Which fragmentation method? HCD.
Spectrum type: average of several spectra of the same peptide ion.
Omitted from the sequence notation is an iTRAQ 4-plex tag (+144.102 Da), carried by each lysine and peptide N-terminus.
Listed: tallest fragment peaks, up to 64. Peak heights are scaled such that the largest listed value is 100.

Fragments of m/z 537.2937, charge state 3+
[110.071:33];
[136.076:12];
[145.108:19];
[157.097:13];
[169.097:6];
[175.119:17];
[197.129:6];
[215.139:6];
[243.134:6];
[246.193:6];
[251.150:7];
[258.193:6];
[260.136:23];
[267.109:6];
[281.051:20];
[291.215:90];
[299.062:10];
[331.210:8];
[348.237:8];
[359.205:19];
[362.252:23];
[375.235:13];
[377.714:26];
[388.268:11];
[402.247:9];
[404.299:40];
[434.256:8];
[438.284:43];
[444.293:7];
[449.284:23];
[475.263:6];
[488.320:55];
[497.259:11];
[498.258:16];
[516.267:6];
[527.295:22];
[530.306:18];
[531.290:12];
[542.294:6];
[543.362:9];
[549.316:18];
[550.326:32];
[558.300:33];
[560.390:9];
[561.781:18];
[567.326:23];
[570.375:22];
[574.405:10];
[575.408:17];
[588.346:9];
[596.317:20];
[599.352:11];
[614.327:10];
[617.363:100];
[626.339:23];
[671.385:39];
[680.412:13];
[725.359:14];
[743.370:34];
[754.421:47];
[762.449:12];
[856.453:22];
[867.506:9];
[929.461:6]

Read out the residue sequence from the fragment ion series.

The 3+ precursor at m/z 537.2937 corresponds to a neutral mass of 1608.859 Da.

y ladder as read from the C-terminus, with water plus a proton (19.018) as the base:
y1 175.119: +156.101 = R
y3 375.235: +200.116 = a gap that could be L/I + S, or T + V
y4 488.320: +113.085 = L/I
y5 617.363: +129.043 = E
y6 754.421: +137.058 = H
y7 867.506: +113.085 = L/I
From the final y ion to the full peptide (MH+): 742.36 = a gap (residues unknown)

The b series is read from the N-terminus and starts from a proton (1.007):
b1 260.136: +259.129 = D with the terminal +144.10
b2 359.205: +99.069 = V
b4 527.295: +168.090 = a gap that could be A + P
b5 614.327: +87.032 = S
b6 743.370: +129.043 = E
b7 856.453: +113.083 = L/I

Combined: DV(168.090 Da)SELHEL(200.116 Da)R. These steps give only the mass of each gap. L is written for L/I.

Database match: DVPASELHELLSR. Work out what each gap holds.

PA accounts for the 168.090 gap (calc. 168.090).
LS accounts for the 200.116 gap (calc. 200.116).
Calculated mass 1608.859 Da; observed 1608.859 Da.

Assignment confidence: firm, 99%
Marked peaks:
m/z 175.119: y1
m/z 375.235: y3
m/z 488.320: y4
m/z 617.363: y5
m/z 754.421: y6
m/z 377.714: y6 2+
m/z 867.506: y7
m/z 434.256: y7 2+
m/z 542.294: y9 2+
m/z 626.339: y11 2+
m/z 260.136: b1
m/z 359.205: b2
m/z 527.295: b4
m/z 614.327: b5
m/z 743.370: b6
m/z 856.453: b7
m/z 497.259: b8 2+
m/z 561.781: b9 2+
m/z 599.352: y5-H2O
m/z 596.317: b5-H2O
m/z 725.359: b6-H2O
m/z 331.210: a2
m/z 531.290: precursor-H2O 3+
m/z 169.097: internal-PA
m/z 197.129: internal-VP
m/z 215.139: internal-EL-CO
m/z 243.134: internal-EL
m/z 251.150: internal-LH
m/z 267.109: internal-HE
m/z 498.258: internal-PASEL
m/z 110.071: H immonium
m/z 145.108: tag ion